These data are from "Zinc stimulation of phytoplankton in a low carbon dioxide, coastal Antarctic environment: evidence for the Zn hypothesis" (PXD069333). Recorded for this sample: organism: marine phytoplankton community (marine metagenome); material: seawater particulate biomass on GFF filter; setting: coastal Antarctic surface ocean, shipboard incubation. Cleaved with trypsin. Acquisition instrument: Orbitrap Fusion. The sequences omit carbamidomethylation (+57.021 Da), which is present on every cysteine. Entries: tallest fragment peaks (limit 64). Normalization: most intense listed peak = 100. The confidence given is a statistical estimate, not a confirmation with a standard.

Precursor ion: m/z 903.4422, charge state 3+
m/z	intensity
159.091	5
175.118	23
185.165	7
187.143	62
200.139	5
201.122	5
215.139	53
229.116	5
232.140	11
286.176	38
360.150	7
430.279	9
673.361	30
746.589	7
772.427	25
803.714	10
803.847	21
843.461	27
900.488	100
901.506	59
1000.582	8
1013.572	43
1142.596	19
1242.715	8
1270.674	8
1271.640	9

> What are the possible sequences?
TLAITKEEEEM[Oxidation]M[Oxidation]QELGAVNEVVGR
Confidence in the match: very high

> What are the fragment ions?
m/z 900.49: y9
m/z 187.14: a2
m/z 215.14: b2
m/z 1013.57: y10
m/z 286.18: b3
m/z 673.36: y6
m/z 843.46: y8
m/z 772.43: y7
m/z 175.12: y1
m/z 232.14: y2
m/z 430.28: y4
m/z 1270.67: y12
m/z 201.12: int. EV-CO
m/z 229.12: int. EV

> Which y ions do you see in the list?
y1, y2, y4, y6, y7, y8, y9, y10 and y12.

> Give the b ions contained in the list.
b2 and b3.

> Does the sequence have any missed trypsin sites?
1 in total, after K6.

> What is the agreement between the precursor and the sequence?
Calculation gives m/z 903.4421, hence an error of +0.1 ppm.